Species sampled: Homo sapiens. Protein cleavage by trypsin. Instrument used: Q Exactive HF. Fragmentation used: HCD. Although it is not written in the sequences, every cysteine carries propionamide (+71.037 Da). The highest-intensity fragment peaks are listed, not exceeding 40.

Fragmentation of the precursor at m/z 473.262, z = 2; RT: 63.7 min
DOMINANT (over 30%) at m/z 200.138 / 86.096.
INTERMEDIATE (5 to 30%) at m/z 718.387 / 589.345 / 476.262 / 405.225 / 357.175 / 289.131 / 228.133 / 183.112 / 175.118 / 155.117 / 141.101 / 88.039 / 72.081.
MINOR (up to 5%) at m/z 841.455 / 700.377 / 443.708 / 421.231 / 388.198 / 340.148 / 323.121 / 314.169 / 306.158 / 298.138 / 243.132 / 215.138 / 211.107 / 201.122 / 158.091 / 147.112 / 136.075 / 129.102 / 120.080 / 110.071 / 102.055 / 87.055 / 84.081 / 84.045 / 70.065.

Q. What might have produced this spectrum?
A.
1. NIELAVMR | near certain

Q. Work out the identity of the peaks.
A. 200.138 is a2, 86.096 is immonium L/I, 718.387 is y6, 589.345 is y5, 228.133 is b2, 476.262 is y4, 175.118 is y1, 72.081 is immonium V, 357.175 is b3, 405.225 is y3, 289.131 is y2-NH3, 306.158 is y2, 102.055 is immonium E, 243.132 is IE internal, 215.138 is IE-CO internal, 211.107 is b2-NH3, 87.055 is a1, 700.377 is y6-H2O, 314.169 is ELA internal, 84.045 is immonium E-H2O, 158.091 is y1-NH3, 388.198 is y3-NH3, 340.148 is b3-NH3

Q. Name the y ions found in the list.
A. y1, y2, y3, y4, y5 and y6.

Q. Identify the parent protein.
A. Proteasome subunit alpha type-7 (PSMA7, O14818), residues 205 to 212.